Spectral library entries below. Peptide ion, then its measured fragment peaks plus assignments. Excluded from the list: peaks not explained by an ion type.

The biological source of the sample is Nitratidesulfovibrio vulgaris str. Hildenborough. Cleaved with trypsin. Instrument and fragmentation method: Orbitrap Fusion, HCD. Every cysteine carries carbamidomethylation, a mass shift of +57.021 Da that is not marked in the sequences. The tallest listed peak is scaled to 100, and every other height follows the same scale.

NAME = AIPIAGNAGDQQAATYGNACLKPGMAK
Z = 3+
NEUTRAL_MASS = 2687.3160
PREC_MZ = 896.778
m/e;height;Ion
136.076;17;immonium Y
157.134;38;a2
183.150;89;internal IP-CO
185.129;11;b2
211.145;48;internal IP
282.182;45;b3
503.267;100;y5
524.285;11;internal PIAGNA
631.362;23;y6
655.326;14;y12++
705.850;12;y13++
744.446;10;y7
835.410;23;y25+++
835.741;49;y25+++ isotope
904.478;19;y8
904.950;10;y17++
975.517;18;y9
990.970;20;y19++
1026.491;23;y20++
1089.561;11;y10
1112.022;19;y22++
1112.521;34;y22++ isotope
1146.580;45;y11
1309.644;20;y12
1410.692;23;y13
1481.732;16;y14
Estimated probability: 0.99

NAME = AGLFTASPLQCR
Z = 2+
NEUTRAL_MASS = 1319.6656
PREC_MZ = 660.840
m/e;height;Ion
120.081;34;immonium F
175.120;29;y1
242.152;30;b3
673.348;63;y5
760.379;89;y6
831.419;70;y7
932.463;100;y8
1079.536;15;y9
Estimated probability: 0.99

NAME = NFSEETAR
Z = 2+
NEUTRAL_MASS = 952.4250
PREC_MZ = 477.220
m/e;height;Ion
120.081;31;immonium F
145.098;6;internal TA-CO
173.093;6;internal TA
175.120;14;y1
207.113;2;internal FS-CO
217.098;13;internal FS-H2O
231.098;2;internal ET
234.125;53;a2
235.108;5;internal FS
245.093;10;b2-NH3
246.157;5;y2
262.120;9;b2
347.204;12;y3
587.281;5;y5-H2O
605.292;25;y5
674.315;6;y6-H2O
692.324;100;y6
839.391;6;y7
Estimated probability: 0.99

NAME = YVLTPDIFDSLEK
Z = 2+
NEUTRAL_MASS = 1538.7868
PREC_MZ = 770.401
m/e;height;Ion
136.076;38;immonium Y
147.113;3;y1
187.145;6;internal LT-CO
213.088;6;internal PD
213.161;3;internal VL
215.140;14;internal LT
235.145;83;a2
258.146;3;y2-H2O
263.140;63;b2
276.156;3;y2
314.208;4;internal VLT
326.172;5;internal PDI
376.225;11;b3
459.263;3;b4-H2O
476.273;14;y4
532.271;25;y9++
582.796;5;y10++
588.268;9;internal PDIFD
591.302;7;y5
630.332;4;y11-H2O++
738.370;15;y6
851.453;11;y7
966.482;12;y8
1063.535;100;y9
1164.583;27;y10
1259.654;4;y11-H2O
1277.666;26;y11
Estimated probability: 0.99

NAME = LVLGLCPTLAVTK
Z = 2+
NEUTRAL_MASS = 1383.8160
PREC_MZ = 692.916
m/e;height;Ion
133.044;10;immonium C(cam)
143.119;5;internal LG-CO
171.113;7;internal LG
185.166;64;a2
213.161;66;b2
248.161;12;y2
274.123;8;internal LC
326.245;5;b3
331.145;11;internal GLC
347.229;7;y3
355.272;6;a4
383.231;9;internal PTLA
383.268;14;b4
418.268;12;y4
444.228;8;internal LGLC
445.246;13;y8++
482.299;9;internal PTLAV
531.354;5;y5
586.842;6;y11++
632.400;5;y6
729.454;100;y7
889.485;66;y8
1002.568;17;y9
1059.590;68;y10
1172.677;44;y11
Estimated probability: 0.99

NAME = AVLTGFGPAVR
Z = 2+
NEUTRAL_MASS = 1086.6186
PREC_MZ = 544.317
m/e;height;Ion
120.081;5;immonium F
143.119;40;a2
169.098;4;internal PA
171.114;43;b2
175.120;10;y1
187.145;12;internal LT-CO
215.140;15;internal LT
284.198;10;b3
385.246;3;b4
442.279;13;y4
450.260;7;y9-H2O++
482.273;4;y5-NH3
499.301;34;y5
646.370;23;y6
703.392;80;y7
804.440;100;y8
899.516;6;y9-H2O
917.524;51;y9
Estimated probability: 0.99